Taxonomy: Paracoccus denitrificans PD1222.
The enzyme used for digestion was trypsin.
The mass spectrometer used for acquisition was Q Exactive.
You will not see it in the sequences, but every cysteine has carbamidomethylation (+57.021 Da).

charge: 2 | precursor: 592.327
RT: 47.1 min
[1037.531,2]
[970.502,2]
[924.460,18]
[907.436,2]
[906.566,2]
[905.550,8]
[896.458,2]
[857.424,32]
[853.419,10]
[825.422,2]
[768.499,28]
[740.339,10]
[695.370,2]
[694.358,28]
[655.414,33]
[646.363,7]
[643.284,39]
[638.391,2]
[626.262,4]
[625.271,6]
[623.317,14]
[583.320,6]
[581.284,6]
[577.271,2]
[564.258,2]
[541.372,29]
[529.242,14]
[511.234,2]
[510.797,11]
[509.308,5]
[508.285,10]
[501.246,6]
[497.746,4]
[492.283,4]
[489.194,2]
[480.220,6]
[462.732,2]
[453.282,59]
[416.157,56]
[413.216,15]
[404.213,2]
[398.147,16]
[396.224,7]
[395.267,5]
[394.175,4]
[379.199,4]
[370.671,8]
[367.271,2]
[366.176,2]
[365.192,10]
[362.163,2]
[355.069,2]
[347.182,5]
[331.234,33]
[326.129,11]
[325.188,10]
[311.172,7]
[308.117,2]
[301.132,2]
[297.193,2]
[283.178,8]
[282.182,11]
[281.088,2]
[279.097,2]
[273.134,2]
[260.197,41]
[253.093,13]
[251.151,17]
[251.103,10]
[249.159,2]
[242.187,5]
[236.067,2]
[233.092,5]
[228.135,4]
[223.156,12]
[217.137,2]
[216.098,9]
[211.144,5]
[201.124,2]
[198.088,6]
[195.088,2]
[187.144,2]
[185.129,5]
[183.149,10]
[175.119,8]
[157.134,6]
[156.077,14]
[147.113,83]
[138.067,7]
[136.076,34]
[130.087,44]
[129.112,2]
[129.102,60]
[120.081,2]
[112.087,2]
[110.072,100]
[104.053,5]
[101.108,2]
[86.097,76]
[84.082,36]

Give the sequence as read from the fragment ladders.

Converting the precursor at m/z 592.327 (2+) to neutral mass gives 1182.639 Da.

For the y series, read from the C-terminus and start from water plus a proton (19.018):
y1 147.113: +128.095 = K
y2 260.197: +113.084 = L/I
y3 331.234: +71.037 = A
y5 541.372: +210.138 = maybe L/I + P; order not shown
y6 655.414: +114.042 = N
y7 768.499: +113.085 = L/I
y8 905.550: +137.051 = H
Difference between MH+ and the last y ion: 278.10 = maybe D + Y, or F + M; order not shown

b series, read from the N-terminus, beginning at a proton (1.007):
b2 279.097: +278.090 = maybe D + Y, or F + M, or M + M(+15.99); order not shown
b3 416.157: +137.060 = H
b4 529.242: +113.085 = L/I
b5 643.284: +114.042 = N
b6 740.339: +97.055 = P
b7 853.419: +113.080 = L/I
b8 924.460: +71.041 = A
b9 1037.531: +113.071 = L/I
From: last b ion; to: whole peptide (MH+ - H2O); difference: 128.11 = K

The steps fix <278.090>HLNPLALK, where a mass stands for residues that they leave open. Leu and Ile weigh the same, so both are written L.

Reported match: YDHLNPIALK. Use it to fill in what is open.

The gap of 278.090 is YD, calculated 278.090.
Its calculated mass is 1182.640 Da, and the precursor gives 1182.639.

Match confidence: firm, 99%
What each peak is:
- 84.082: imm K-NH3
- 86.097: imm L/I
- 101.108: imm K
- 110.072: imm H
- 129.102: y1-H2O
- 130.087: y1-NH3
- 136.076: imm Y
- 147.113: y1
- 157.134: int(IA-CO)
- 183.149: int(PI-CO)
- 185.129: int(IA)
- 211.144: int(PI)
- 223.156: int(HL-CO)
- 228.135: int(LN)
- 242.187: y2-H2O
- 251.103: a2
- 251.151: int(HL)
- 253.093: int(DH)
- 260.197: y2
- 279.097: b2
- 282.182: int(PIA)
- 325.188: int(LNP)
- 331.234: y3
- 362.163: b6-NH3++
- 365.192: int(HLN)
- 366.176: int(DHL)
- 370.671: b6++
- 395.267: int(PIAL)
- 396.224: int(NPIA)
- 398.147: b3-H2O
- 416.157: b3
- 453.282: y8++
- 462.732: b8++
- 480.220: int(DHLN)
- 501.246: a4
- 510.797: y9++
- 511.234: b4-H2O
- 529.242: b4
- 541.372: y5
- 583.320: precursor-H2O++
- 625.271: b5-H2O
- 626.262: b5-NH3
- 638.391: y6-NH3
- 643.284: b5
- 655.414: y6
- 740.339: b6
- 768.499: y7
- 825.422: a7
- 853.419: b7
- 896.458: a8
- 905.550: y8
- 907.436: b8-NH3
- 924.460: b8
- 1037.531: b9